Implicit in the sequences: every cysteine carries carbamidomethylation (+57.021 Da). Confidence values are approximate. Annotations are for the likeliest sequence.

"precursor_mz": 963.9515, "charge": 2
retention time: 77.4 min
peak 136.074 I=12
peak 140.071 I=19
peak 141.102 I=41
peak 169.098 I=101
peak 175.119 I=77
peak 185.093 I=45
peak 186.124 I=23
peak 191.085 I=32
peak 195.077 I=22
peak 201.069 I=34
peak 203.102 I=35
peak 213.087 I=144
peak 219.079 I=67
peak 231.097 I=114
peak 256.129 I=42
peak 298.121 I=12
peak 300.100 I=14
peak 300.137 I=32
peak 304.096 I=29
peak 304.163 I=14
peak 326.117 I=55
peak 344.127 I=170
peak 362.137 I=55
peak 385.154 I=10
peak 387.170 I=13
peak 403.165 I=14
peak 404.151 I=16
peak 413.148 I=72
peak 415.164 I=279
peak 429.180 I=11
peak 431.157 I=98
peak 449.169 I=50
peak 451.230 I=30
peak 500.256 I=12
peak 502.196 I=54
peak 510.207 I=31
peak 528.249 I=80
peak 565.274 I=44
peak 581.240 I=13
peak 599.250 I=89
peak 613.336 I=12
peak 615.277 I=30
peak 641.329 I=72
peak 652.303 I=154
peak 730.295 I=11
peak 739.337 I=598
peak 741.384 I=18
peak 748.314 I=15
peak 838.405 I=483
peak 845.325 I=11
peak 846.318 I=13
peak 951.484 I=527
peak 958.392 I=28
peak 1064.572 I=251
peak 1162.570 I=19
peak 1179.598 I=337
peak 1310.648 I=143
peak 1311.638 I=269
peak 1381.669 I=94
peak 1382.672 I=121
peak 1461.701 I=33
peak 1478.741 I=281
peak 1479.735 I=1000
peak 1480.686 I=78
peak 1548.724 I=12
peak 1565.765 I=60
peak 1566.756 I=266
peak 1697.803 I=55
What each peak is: 141.102 internal-PA-CO, 169.098 internal-PA, 175.119 y1, 185.093 internal-SP, 191.085 internal-MS-CO, 201.069 internal-MS-H2O, 203.102 a2, 213.087 b2-H2O, 219.079 internal-MS, 231.097 b2, 256.129 internal-SPA, 300.137 internal-PAM, 304.163 y2, 344.127 b3-H2O, 362.137 b3, 387.170 internal-MSPA, 415.164 internal-PAMD, 431.157 b4-H2O, 449.169 b4, 451.230 y3, 528.249 internal-PAMDI, 565.274 y4, 599.250 b6-H2O, 641.329 internal-PAMDIL, 652.303 y5, 730.295 b7-H2O, 739.337 y6, 838.405 y7, 845.325 b8-H2O, 951.484 y8, 958.392 b9-H2O, 1064.572 y9, 1162.570 y10-NH3, 1179.598 y10, 1310.648 y11, 1381.669 y12, 1382.672 y12 M+1, 1461.701 y13-NH3, 1478.741 y13, 1548.724 y14-NH3, 1565.765 y14
Assignment: ETMSPAMDILVSSNFER
P(correct): 99%
Modified residues: none; Formula: C81H131N21O29S2; Mass error: +1.1 ppm; Backbone bonds with an ion: 15 of 16; Protein: Threonine synthase (SMACR_08873, A0A8S8ZFR0); Organism: Sordaria macrospora

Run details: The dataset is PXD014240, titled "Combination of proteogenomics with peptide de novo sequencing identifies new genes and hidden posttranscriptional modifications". In terms of species, the sample is from Sordaria macrospora. Sample conditions: strain: R19027 (wild type); genotype: wild type; genome: PRJNA391581; material: mycelium; time: 7 days; medium: BMM liquid medium; method: trypsin digestion, pH 8. The protease here was trypsin.